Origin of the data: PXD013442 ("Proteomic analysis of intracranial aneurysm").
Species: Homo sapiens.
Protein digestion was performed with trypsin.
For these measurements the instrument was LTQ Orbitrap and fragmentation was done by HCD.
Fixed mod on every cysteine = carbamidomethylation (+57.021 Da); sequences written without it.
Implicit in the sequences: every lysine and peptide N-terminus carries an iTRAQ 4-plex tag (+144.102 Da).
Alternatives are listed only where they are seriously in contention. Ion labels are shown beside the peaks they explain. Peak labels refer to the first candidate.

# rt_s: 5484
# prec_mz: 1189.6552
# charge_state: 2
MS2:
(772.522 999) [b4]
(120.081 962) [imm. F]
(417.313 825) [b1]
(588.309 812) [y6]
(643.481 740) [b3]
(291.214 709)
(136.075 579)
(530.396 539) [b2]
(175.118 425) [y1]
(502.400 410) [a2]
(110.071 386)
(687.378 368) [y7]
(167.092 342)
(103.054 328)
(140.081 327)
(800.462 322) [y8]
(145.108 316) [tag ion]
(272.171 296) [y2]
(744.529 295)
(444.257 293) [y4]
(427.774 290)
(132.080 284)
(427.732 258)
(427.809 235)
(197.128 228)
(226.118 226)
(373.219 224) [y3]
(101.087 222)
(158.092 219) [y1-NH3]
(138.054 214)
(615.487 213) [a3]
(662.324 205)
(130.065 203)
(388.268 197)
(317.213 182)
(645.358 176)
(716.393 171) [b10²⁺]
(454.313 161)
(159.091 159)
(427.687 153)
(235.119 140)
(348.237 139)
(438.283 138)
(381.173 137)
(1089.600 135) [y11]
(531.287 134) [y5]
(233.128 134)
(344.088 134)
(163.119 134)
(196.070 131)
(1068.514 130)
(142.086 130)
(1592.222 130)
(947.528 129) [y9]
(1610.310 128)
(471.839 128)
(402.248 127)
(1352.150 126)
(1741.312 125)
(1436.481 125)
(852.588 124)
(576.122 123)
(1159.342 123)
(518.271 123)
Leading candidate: KLLEMEEQAAFLVGSATPR - 99%
Modified residues: only the fixed ones | Calculated mass: 2377.2919 Da | Precursor error: +1.7 ppm | Bond coverage: 14 of 18 | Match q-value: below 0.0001 | Species: Homo sapiens | Order not shown by the fragments: M5-Q8